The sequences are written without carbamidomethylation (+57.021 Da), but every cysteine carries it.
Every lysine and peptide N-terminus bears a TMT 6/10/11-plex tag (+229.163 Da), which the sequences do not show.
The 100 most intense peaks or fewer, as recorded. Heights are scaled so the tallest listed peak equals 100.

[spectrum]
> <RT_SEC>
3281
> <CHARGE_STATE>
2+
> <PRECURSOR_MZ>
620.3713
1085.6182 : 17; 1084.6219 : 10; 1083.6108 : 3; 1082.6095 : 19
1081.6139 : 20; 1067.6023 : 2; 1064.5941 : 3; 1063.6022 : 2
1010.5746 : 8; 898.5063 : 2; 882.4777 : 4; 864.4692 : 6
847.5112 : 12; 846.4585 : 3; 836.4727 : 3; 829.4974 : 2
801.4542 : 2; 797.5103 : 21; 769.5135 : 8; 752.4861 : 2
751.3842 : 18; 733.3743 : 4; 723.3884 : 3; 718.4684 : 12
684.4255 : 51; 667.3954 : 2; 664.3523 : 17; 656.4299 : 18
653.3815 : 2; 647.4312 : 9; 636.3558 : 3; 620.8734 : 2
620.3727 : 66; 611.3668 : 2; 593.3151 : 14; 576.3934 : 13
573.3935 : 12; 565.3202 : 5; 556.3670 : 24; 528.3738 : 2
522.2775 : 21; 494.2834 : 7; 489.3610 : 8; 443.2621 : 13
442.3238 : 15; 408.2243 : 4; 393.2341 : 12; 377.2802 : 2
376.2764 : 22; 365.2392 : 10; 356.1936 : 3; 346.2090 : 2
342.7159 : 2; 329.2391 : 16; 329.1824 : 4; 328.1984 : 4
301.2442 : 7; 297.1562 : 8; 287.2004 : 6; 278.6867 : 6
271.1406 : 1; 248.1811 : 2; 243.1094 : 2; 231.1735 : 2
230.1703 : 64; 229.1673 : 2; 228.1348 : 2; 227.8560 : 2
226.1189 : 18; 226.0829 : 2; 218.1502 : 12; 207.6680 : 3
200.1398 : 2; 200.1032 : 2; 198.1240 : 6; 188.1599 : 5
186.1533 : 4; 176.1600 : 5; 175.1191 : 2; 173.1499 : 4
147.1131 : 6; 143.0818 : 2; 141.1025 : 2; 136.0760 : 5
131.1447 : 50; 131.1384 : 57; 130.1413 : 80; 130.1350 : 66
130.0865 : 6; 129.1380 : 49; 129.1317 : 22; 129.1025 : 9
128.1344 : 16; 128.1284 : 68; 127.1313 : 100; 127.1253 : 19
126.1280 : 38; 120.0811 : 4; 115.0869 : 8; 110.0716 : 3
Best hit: YEAASLK - 0.99
Mods: only the fixed ones
Elemental formula: C51[13C]8H96N10[15N]2O16
Share of listed intensity explained: 67%
Backbone bonds with an ion: 6 of 6
Fragment annotation:
126.1280 tag reporter
127.1253 tag reporter
127.1313 tag reporter
128.1284 tag reporter
128.1344 tag reporter
129.1317 tag reporter
129.1380 tag reporter
130.1350 tag reporter
130.1413 tag reporter
131.1384 tag reporter
131.1447 tag reporter
136.0760 imm(Y)
230.1703 cleaved tag
231.1735 cleaved tag isotope
365.2392 a1
376.2764 y1
377.2802 y1 isotope
393.2341 b1
489.3610 y2
494.2834 a2
522.2775 b2
565.3202 a3
576.3934 y3
593.3151 b3
611.3668 parent-H2O++
620.3727 parent++
620.8734 parent++ isotope
636.3558 a4
647.4312 y4
664.3523 b4
718.4684 y5
723.3884 a5
733.3743 b5-H2O
751.3842 b5
829.4974 y6-H2O
836.4727 a6
846.4585 b6-H2O
847.5112 y6
864.4692 b6

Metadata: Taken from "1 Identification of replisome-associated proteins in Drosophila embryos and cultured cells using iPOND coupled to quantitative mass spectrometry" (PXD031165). Organism(s): Drosophila melanogaster. Experimental condition: extract: iPOND streptavidin pull-down of EdU-labelled nascent chromatin; multiplexed conditions: EdU pulse and thymidine chase replicates. The protease used was trypsin. The technique used to fragment the peptides was HCD.